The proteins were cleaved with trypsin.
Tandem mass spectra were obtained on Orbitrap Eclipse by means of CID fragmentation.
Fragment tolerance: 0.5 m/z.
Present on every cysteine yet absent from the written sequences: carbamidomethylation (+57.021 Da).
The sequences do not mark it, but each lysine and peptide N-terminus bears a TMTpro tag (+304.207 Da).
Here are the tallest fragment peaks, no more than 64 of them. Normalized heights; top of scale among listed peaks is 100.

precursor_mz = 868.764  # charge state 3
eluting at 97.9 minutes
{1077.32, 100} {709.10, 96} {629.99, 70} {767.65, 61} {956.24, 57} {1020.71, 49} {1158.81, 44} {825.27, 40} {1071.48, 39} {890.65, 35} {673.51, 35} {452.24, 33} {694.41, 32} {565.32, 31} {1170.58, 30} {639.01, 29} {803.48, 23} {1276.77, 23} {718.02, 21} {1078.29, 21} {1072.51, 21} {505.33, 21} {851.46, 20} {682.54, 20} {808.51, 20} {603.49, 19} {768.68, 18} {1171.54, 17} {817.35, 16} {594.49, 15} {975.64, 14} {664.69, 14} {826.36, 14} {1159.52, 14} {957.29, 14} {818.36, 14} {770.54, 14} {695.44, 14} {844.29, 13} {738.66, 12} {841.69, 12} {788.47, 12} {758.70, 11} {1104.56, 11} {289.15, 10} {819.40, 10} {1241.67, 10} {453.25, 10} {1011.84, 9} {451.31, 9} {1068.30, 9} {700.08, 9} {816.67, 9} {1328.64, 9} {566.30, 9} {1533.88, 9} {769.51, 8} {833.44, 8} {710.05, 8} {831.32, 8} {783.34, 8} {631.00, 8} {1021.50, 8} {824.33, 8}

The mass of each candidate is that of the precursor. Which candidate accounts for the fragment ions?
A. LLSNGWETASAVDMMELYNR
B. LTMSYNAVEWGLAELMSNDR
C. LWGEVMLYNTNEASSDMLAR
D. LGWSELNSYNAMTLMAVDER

The answer is A.

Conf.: high, 99%
Explained peaks: b17(2+) = 1077.32, b11-18(2+) = 709.10, b12(2+) = 767.65, b15(2+) = 956.24, b16(2+) = 1020.71, b18(2+) = 1158.81, y6 or b13(2+) = 825.27, y8 = 1071.48, b14(2+) = 890.65, b10-18(2+) = 673.51, y3 = 452.24, y5 = 694.41, y4 = 565.32, y9 = 1170.58, b9(2+) = 639.01, b9 = 1276.77, b11(2+) = 718.02, y8+i = 1072.51, b10(2+) = 682.54, b8(2+) = 603.49, y9+i = 1171.54, b6 = 975.64, y11(2+) = 664.69, y5+i = 695.44, b7 = 1104.56, y2 = 289.15, y10 = 1241.67, y3+i = 453.25, y11 = 1328.64, y4+i = 566.30, b12 = 1533.88